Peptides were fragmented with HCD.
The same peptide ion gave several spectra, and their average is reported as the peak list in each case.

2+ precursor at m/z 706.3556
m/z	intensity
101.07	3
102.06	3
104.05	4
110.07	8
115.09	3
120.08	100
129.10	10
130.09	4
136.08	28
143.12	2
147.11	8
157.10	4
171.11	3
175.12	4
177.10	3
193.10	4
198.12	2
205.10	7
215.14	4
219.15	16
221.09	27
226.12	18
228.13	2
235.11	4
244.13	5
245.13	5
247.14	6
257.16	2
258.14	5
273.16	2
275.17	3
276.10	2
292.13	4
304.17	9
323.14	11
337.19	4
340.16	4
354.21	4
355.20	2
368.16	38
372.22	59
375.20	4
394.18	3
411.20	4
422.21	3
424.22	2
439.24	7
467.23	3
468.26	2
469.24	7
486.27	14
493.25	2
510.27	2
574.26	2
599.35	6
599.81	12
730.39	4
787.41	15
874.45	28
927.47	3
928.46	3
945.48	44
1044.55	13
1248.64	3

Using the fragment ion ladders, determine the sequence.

The precursor appears at m/z 706.3556 with charge 2+; its neutral mass is 1410.697 Da.

Reading from the C-terminal end, the y series starts at water plus a proton (19.018):
y1 147.11: +128.09 = K
y2 275.17: +128.06 = Q
y3 372.22: +97.05 = P
y4 486.27: +114.05 = N
y5 599.35: +113.08 = L/I
y6 730.39: +131.04 = M
y7 787.41: +57.02 = G
y8 874.45: +87.04 = S
y9 945.48: +71.03 = A
y10 1044.55: +99.07 = V
y12 1248.64: +204.09 = possibly F + G (order not shown)
Last y ion to whole peptide (MH+): 163.06 = Y

From the N-terminus, the b series, with one proton (1.007) as its origin:
b2 221.09: +220.08 = possibly G + Y (order not shown)
b3 368.16: +147.07 = F
b4 467.23: +99.07 = V

Joining the ladders at b 221.09 and y 1248.64: 57.02 = G

It matches YGFVASGMLNPQK, which is 1410.697 Da by calculation. Telling L from I takes more than these masses.

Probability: 99%
Annotated peaks:
101.07 → imm. Q
104.05 → imm. M
120.08 → imm. F
129.10 → y1-H2O+
130.09 → y1-NH3+
136.08 → imm. Y
143.12 → int VA-CO
147.11 → y1+
171.11 → int VA
177.10 → int GF-CO
193.10 → a2+
198.12 → int PQ-CO
205.10 → int GF
219.15 → int FV-CO
221.09 → b2+
226.12 → int PQ
228.13 → int LN
245.13 → int ML
247.14 → int FV
257.16 → y2-H2O+
258.14 → y2-NH3+
275.17 → y2+
276.10 → int SGM
304.17 → int GFV
340.16 → a3+
354.21 → y3-H2O+
355.20 → y3-NH3+
368.16 → b3+
372.22 → y3+
375.20 → int GFVA
439.24 → a4+
467.23 → b4+
468.26 → y4-H2O+
469.24 → y4-NH3+
486.27 → y4+
599.35 → y5+
730.39 → y6+
787.41 → y7+
874.45 → y8+
927.47 → y9-H2O+
928.46 → y9-NH3+
945.48 → y9+
1044.55 → y10+
1248.64 → y12+